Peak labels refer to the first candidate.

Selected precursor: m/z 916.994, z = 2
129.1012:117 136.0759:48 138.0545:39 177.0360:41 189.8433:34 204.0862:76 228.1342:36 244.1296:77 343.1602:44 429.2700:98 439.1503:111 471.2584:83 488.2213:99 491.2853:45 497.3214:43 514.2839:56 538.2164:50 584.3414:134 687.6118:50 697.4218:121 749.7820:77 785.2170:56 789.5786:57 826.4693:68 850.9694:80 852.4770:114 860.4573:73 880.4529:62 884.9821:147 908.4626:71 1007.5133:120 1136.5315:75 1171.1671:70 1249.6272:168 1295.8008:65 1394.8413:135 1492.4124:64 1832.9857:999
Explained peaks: 439.15 is y4, 538.22 is y5 +V, 1007.51 is y9, 1136.53 is y10 +E, 1249.63 is y11 +I, 860.46 is y15²⁺, 228.13 is b2 +IN, 343.16 is b3 +D, 471.26 is b4 +K, 584.34 is b5 +I, 697.42 is b6 +I, 826.47 is b7 +E, 1394.84 is b12, 908.46 is p-NH3²⁺
Putative peptide: INDKIIELKDLVM(ox)GTD
Match probability: 0.90
Also possible: n/a
Mods: oxidation on M13 | Elemental formula: C79H137N19O28S | Bonds covered: 9 of 15 | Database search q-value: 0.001 | From protein: Sterol regulatory element-binding protein 2 (SREBF2, Q12772) | Stretches of unproven order: L8-L11, M13-D16

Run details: The sample material stems from Homo sapiens. Sample conditions: strain: C1R.B*07:02; material: B-lymphoblastoid cells; genotype: transfected with HLA-B*07:02; treatment: uninfected; extract: HLA class I peptides immunopurified with W6/32 antibody; fraction: pool 6. Protease treatment was omitted before the peptides were measured. These spectra were measured on Q Exactive.